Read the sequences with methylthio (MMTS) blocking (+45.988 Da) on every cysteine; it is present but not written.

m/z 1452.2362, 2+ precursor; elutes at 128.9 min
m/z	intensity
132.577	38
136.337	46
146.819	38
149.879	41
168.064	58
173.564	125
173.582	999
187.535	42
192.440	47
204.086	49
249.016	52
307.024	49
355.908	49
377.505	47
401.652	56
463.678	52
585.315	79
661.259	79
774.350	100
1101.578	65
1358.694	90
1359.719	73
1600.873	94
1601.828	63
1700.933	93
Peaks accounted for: 585.315: y5, 1101.578: y9, 1600.873: y14, 661.259: b6, 774.350: b7
Proposed sequence: ADTMQNIESTIVELGSIFQQLAHMVK 0.60; alternatively another sequence or form 0.40
Observed mass: 2902.458 Da

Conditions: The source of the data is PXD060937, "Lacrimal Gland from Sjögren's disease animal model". Biological source: Mus musculus. The study compares the lacrimal gland proteome of a mouse model of Sjögren's disease and aqueous-deficient dry eye with wild-type control mice. Lacrimal glands from 38-week-old male NOD-derived NOR/LtJ mice and age- and sex-matched BALB/c controls were analysed by label-free quantitative proteomics. The sample: material: lacrimal gland; strain: NOR/LtJ (NOD-derived); health: Sjögren's disease model (dry eye); time: 38 weeks of age; extract: urea lysate, S-Trap tryptic digest. For digestion, trypsin was used. MS/MS on Orbitrap Fusion ETD, fragmentation by HCD.